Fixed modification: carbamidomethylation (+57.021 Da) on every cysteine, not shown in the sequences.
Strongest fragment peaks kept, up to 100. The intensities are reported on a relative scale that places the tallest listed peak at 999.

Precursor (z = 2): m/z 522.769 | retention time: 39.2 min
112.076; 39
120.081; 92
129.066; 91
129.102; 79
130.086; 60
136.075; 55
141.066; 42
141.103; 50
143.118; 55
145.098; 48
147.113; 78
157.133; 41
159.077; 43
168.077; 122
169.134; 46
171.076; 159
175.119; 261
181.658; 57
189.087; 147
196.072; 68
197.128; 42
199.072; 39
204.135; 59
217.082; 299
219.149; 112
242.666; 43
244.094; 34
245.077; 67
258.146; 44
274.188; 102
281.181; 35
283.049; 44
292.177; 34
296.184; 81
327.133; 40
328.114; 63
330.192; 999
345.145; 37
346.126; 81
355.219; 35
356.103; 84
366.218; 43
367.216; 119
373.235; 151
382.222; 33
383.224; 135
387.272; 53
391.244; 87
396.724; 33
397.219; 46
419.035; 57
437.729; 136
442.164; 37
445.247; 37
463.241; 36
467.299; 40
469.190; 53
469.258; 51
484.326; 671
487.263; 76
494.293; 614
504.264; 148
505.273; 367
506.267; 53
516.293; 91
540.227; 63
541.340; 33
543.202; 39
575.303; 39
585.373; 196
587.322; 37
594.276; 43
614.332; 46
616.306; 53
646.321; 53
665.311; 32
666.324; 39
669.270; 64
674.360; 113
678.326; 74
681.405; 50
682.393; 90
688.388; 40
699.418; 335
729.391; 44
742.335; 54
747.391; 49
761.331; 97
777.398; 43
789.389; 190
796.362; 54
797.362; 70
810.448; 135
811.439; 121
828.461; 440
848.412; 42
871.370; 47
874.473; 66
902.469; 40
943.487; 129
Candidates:
1. TDENTPLVR 0.99
Molecular formula: C43H73N13O17; Monoisotopic mass: 1043.5247 Da; Share of listed intensity explained: 33%; Bond coverage: 8 of 8; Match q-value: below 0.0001; Protein match: Uncharacterized protein (Rv3647c, I6Y469); Position in protein: 67-75; Organism: Mycobacterium tuberculosis; Neutral mass: 1043.523 Da; Order not fixed by the main ion series: none
What each peak is: {"175.119": "y1 +R", "274.188": "y2 +V", "387.272": "y3 +L", "484.326": "y4 +P", "242.666": "y4^2", "585.373": "y5 +T", "699.418": "y6 +N", "828.461": "y7 +E", "943.487": "y8 +D", "217.082": "b2 +TD", "346.126": "b3 +E", "467.299": "y4-NH3", "681.405": "y6-H2O", "682.393": "y6-NH3", "810.448": "y7-H2O", "811.439": "y7-NH3", "463.241": "y8-H2O^2", "199.072": "b2-H2O", "328.114": "b3-H2O", "543.202": "b5-H2O", "189.087": "a2"}

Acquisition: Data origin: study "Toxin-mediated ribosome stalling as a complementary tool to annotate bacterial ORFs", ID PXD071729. The sample originates from Mycobacterium tuberculosis H37Rv. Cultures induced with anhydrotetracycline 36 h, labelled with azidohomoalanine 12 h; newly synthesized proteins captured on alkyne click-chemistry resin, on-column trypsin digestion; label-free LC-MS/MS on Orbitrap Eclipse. Enzyme used for proteolysis: trypsin. The instrument used was Orbitrap Eclipse.